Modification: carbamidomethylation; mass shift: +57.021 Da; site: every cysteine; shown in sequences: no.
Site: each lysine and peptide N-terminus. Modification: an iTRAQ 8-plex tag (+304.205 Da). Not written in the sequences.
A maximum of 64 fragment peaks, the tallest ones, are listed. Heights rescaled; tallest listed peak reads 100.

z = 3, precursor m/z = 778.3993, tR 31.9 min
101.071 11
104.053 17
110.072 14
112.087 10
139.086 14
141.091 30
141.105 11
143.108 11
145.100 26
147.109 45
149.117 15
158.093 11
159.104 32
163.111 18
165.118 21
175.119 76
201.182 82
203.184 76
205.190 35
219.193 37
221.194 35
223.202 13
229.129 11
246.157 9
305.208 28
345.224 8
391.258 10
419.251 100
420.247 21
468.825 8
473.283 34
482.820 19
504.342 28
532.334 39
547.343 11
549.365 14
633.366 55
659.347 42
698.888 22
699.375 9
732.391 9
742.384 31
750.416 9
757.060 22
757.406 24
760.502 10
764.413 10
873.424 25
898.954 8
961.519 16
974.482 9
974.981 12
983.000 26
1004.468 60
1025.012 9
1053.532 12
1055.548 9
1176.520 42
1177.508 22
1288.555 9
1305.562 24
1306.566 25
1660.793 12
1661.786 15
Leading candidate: NLKEGDMMM(ox)GEQVAR, probability 0.70 or NLKEGDMM(ox)MGEQVAR, probability 0.30
The fragments leave the site open.
From protein: Prostaglandin reductase 1 (PTGR1, A0A452G837)
Protein positions: 55-69
Ion assignments (first sequence): {"175.12": "y1", "246.16": "y2", "345.22": "y3", "473.28": "y4", "659.35": "y6", "419.25": "b1", "532.33": "b2", "482.82": "b3^2", "547.34": "b4^2", "633.37": "b6^2", "698.89": "b7^2", "764.41": "b8^2", "158.09": "y1-NH3", "229.13": "y2-NH3", "742.38": "y7-CH4SO", "873.42": "y8-CH4SO", "1004.47": "y9-CH4SO", "1305.56": "y12-CH4SO", "391.26": "a1", "504.34": "a2", "101.07": "Imm-Q", "104.05": "Imm-M", "112.09": "Imm-R-NH3", "1306.57": "y12-CH4SO isotope"}

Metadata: The sample comes from Capra hircus. The proteins had been digested by trypsin. What were the spectra measured on? Q Exactive HF.